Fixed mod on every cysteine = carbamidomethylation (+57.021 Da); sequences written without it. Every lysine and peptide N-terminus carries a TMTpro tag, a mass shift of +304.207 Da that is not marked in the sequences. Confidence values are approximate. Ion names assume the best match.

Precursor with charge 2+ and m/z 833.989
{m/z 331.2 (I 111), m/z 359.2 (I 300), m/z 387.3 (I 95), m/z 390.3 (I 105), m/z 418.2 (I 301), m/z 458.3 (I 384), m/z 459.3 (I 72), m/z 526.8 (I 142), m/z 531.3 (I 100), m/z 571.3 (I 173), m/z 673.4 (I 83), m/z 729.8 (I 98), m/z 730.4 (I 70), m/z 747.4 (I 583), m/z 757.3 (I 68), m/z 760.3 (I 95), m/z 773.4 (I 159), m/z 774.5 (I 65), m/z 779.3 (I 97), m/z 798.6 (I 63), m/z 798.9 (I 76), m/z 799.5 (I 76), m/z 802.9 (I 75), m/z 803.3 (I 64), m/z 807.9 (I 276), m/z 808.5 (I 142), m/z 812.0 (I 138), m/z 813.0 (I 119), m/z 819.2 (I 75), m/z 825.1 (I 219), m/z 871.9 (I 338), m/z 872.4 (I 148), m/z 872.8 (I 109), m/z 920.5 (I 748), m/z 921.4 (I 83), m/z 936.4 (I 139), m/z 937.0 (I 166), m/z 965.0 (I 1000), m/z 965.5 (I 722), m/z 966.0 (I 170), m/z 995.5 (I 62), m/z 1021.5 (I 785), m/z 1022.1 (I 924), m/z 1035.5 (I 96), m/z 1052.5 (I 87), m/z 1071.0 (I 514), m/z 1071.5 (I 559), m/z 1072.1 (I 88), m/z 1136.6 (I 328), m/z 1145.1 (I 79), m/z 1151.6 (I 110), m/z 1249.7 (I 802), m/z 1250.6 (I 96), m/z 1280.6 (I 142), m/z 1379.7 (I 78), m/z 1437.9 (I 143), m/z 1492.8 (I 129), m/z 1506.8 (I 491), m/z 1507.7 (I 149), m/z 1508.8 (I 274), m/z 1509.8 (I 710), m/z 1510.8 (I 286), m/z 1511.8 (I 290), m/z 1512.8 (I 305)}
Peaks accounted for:
387.3  y3 +VIR
920.5  y8
1035.5  y9 +D
1136.6  y10 +T
1249.7  y11 +L
418.2  b1 +I
531.3  b2 +L
747.4  b4 +TD
995.5  b6 +TF
1052.5  b7 +G
1151.6  b8 +V
1280.6  b9 +E
1379.7  b10 +V
1492.8  b11 +I
730.4  b4-NH3
390.3  a1
825.1  precursor-H2O 2+
921.4  y8 13C
1250.6  y11 13C
Leading candidate: ILTDTFGVEVIR - very high
Formula: C70[13C]7H128N16[15N]2O22 | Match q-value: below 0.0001 | Precursor neutral mass: 1665.963 Da | Stretches of unproven order: T5-F6

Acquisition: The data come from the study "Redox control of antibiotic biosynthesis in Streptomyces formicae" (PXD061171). The specimen is from Streptomyces formicae. Sample details: material: whole-cell biomass; medium: SFM agar; time: 5 days growth. Digested with trypsin. Which instrument and fragmentation? Orbitrap Eclipse and CID. Fragment masses are of low resolution, good to about 0.5 m/z.